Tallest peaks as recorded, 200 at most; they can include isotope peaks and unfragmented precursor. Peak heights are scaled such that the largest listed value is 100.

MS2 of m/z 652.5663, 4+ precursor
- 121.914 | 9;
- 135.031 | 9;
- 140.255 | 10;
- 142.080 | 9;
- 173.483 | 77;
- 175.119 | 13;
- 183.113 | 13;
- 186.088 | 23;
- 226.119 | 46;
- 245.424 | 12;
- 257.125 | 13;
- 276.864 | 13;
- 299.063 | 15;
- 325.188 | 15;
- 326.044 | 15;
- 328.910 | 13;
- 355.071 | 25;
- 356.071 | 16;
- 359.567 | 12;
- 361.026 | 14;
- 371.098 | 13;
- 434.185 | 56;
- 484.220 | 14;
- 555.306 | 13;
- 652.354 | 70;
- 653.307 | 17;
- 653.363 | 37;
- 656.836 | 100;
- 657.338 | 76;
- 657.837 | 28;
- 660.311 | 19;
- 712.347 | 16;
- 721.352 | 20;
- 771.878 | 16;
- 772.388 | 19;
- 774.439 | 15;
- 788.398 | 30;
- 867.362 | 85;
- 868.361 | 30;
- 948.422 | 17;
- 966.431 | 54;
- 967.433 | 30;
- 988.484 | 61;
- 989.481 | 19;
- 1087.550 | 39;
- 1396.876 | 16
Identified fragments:
mz,ion
656.836,y(12)²⁺
867.362,b(8)
657.338,y(12)²⁺ isotope
988.484,y(9)
434.185,b(8)²⁺
966.431,b(9)
226.119,int(PQ)
1087.550,y(10)
653.363,int(PQVAEK)
868.361,b(8) isotope
967.433,b(9) isotope
788.398,y(7)
657.837,y(12)²⁺ 2nd isotope
186.088,int(AN)
721.352,y(13)²⁺
989.481,y(9) isotope
660.311,y(6)
948.422,b(9)-H2O
712.347,y(13)-H2O²⁺
771.878,y(14)²⁺
325.188,int(PQV)
175.119,y(1)
Interpretation: KGHEENGDVVTEPQVAEKNEANGR
Estimated confidence: high
Monoisotopic mass: 2606.2321 Da | Bonds covered: 10 of 23 | Neutral mass: 2606.236 Da

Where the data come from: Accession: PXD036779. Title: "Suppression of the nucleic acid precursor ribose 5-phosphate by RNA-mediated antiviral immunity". Organism: Homo sapiens. The protein sample was treated with trypsin for digestion. Tandem mass spectra were obtained on Orbitrap Fusion.